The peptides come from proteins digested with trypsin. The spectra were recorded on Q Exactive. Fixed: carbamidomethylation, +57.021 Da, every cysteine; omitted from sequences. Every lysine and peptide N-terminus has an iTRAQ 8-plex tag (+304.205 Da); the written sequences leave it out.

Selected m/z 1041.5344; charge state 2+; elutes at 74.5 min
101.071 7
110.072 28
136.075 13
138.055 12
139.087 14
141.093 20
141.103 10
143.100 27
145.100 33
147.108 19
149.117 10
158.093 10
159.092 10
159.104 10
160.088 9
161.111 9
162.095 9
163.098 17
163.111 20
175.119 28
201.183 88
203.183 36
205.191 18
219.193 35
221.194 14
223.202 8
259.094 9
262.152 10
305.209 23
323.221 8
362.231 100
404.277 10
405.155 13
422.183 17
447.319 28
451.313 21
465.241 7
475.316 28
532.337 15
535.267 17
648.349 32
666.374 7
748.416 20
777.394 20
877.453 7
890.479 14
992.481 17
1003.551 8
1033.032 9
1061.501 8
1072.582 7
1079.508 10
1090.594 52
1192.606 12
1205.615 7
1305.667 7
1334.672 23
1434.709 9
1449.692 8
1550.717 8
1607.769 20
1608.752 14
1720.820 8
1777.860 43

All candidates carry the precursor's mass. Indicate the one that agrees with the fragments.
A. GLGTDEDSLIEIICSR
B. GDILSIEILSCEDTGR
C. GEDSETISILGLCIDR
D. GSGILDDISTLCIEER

A, GLGTDEDSLIEIICSR.

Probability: 0.99
Annotation: y1-NH3 at 158.093 | y1 at 175.119 | y2 at 262.152 | b1 at 362.231 | y3-NH3 at 405.155 | y3 at 422.183 | a2 at 447.319 | b2 at 475.316 | b3 at 532.337 | y4 at 535.267 | y5 at 648.349 | b5 at 748.416 | y6 at 777.394 | b6 at 877.453 | y7 at 890.479 | b7 at 992.481 | y8 at 1003.551 | p-NH3++ at 1033.032 | b8-H2O at 1061.501 | y9-H2O at 1072.582 | b8 at 1079.508 | y9 at 1090.594 | b9 at 1192.606 | y10 at 1205.615 | b10 at 1305.667 | y11 at 1334.672 | b11 at 1434.709 | y12 at 1449.692 | y13 at 1550.717 | y14 at 1607.769 | y15 at 1720.820